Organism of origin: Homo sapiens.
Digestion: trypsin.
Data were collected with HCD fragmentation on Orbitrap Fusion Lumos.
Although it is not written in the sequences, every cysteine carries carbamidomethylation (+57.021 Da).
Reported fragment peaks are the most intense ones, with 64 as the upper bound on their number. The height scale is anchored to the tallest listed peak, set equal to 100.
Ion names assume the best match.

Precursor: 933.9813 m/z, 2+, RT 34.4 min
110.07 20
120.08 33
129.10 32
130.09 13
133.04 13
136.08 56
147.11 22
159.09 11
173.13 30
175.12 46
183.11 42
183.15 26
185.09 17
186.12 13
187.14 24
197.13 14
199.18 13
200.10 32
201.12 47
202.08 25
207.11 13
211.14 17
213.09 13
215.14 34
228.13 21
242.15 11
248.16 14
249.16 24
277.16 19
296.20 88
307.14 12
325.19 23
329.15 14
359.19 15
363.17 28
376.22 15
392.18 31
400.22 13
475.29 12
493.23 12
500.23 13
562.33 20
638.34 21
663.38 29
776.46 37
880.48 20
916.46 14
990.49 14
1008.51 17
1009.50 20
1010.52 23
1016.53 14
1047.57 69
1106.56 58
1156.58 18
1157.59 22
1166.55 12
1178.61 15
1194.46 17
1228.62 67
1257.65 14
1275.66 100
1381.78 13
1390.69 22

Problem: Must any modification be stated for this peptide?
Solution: Yes, the peptide carries deamidation on N8.

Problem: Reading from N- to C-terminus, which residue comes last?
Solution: K, lysine.

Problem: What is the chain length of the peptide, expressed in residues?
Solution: 17 residues long.

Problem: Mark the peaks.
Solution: 147.11 is y1 +K, 248.16 is y2 +T, 376.22 is y3 +Q, 475.29 is y4 +V, 663.38 is y6 +TS, 776.46 is y7 +L, 1047.57 is y10 +N[Deamidated]GV, 1178.61 is y11 +M, 1275.66 is y12 +P, 638.34 is y12++, 1390.69 is y13 +D, 201.12 is b2 +VT, 129.10 is y1-H2O, 130.09 is y1-NH3, 359.19 is y3-NH3, 1257.65 is y12-H2O, 183.11 is b2-H2O, 296.20 is b3-H2O, 173.13 is a2, 185.09 is internal-DP-CO, 187.14 is internal-TL-CO, 197.13 is internal-TL-H2O, 213.09 is internal-DP, 215.14 is internal-TL, 228.13 is internal-VQ, 249.16 is internal-LY-CO, 277.16 is internal-LY, 392.18 is internal-LYD, 493.23 is internal-TLYD, 136.08 is immonium Y

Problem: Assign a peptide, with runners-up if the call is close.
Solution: VTLYDPMN[Deamidated]GVLTSVQTK - fairly confident, 95%